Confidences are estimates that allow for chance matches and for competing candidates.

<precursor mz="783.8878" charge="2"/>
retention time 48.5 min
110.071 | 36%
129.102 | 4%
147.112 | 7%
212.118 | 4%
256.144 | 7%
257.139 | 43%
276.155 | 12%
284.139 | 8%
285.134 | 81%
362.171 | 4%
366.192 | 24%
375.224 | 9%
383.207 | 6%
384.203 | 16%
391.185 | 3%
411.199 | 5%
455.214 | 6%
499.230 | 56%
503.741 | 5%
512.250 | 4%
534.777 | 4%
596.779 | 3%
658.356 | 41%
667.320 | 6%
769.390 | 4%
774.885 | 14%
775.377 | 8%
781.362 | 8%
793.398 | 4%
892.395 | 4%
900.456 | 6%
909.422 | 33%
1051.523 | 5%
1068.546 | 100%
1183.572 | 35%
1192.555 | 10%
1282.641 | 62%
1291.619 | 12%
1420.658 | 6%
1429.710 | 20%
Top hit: HFVDPANQPWVEK
ID confidence: very high, 99%
Modifications: none | Calculated mass: 1565.7627 Da | Explained intensity: 99% | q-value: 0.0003 | Precursor neutral mass: 1565.761 Da
Labelled peaks:
110.071 | 36% = immonium H
129.102 | 4% = y1-H2O
147.112 | 7% = y1
212.118 | 4% = unassigned
256.144 | 7% = internal PW-CO
257.139 | 43% = a2
276.155 | 12% = y2
284.139 | 8% = internal PW
285.134 | 81% = b2
362.171 | 4% = internal FVD
366.192 | 24% = b3-H2O
375.224 | 9% = y3
383.207 | 6% = internal PWV
384.203 | 16% = b3
391.185 | 3% = b7^2
411.199 | 5% = internal PANQ
455.214 | 6% = b8^2
499.230 | 56% = b4
503.741 | 5% = b9^2
512.250 | 4% = internal PWVE
534.777 | 4% = y9^2
596.779 | 3% = b10^2
658.356 | 41% = y5
667.320 | 6% = b6
769.390 | 4% = y6-NH3
774.885 | 14% = precursor-H2O^2
775.377 | 8% = precursor-NH3^2
781.362 | 8% = b7
793.398 | 4% = unassigned
892.395 | 4% = b8-NH3
900.456 | 6% = y7
909.422 | 33% = b8
1051.523 | 5% = y9-NH3
1068.546 | 100% = y9
1183.572 | 35% = y10
1192.555 | 10% = b10
1282.641 | 62% = y11
1291.619 | 12% = b11
1420.658 | 6% = b12
1429.710 | 20% = y12

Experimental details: Species listed for the study: Yarrowia lipolytica and Rhodotorula toruloides. The sample: strain: IFO0880; material: cells; method: label-free data-dependent acquisition, Orbitrap Fusion Lumos. Enzyme: trypsin. Spectra were acquired by HCD fragmentation.